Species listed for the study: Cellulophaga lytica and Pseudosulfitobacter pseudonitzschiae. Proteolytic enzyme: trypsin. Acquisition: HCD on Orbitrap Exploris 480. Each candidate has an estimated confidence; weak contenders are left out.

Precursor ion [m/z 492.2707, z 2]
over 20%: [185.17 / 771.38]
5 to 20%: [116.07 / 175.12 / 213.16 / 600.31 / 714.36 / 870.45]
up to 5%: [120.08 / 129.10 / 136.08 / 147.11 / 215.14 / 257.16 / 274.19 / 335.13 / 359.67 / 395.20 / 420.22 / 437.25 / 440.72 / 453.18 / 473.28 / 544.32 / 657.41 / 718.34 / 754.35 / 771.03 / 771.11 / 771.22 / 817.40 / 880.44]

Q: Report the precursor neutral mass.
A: First m/z − 1.00728, then × 2: 982.527 Da.

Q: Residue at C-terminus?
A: Residue: arginine (R).

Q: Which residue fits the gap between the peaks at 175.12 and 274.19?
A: The observed gap, 99.07, agrees with the residue mass of valine (V), 99.07.

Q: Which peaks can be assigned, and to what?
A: 175.12 [y1] | 274.19 [y2] | 437.25 [y3] | 600.31 [y4] | 714.36 [y5] | 771.38 [y6] | 870.45 [y7] | 213.16 [b2] | 257.16 [y2-NH3] | 420.22 [y3-NH3] | 754.35 [y6-NH3] | 185.17 [a2] | 335.13 [internal GNY] | 136.08 [imm(Y)]

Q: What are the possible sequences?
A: LVGNYYVR
Confidence in the match: secure, 99%

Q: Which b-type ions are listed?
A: b2.

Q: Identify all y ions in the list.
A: y1, y2, y3, y4, y5, y6 and y7.

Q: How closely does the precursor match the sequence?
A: By calculation the m/z is 492.2691, which means an error of +3.3 ppm.